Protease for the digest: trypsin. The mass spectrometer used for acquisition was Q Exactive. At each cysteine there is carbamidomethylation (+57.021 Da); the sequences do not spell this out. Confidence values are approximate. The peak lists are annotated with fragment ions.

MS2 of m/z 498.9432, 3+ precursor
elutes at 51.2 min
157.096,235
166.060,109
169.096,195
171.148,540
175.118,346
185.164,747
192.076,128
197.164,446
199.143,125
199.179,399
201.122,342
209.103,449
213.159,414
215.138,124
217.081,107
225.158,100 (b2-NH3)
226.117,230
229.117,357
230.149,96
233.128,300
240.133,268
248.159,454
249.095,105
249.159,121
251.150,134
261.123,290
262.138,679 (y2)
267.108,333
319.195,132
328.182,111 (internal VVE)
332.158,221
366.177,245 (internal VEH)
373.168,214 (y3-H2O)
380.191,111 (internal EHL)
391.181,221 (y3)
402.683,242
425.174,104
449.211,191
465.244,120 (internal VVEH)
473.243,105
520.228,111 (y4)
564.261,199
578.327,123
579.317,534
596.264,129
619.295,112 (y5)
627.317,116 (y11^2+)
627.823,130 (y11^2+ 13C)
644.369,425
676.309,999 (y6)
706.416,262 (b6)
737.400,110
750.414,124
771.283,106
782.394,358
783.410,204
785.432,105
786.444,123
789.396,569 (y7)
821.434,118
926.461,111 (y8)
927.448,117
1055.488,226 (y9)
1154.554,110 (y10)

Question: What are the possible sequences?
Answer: KIVVEHLGVEEDK
Confidence in the match: firm

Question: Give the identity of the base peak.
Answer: m/z 676.309 is y6: the last 6 residues (GVEEDK), charge 1+.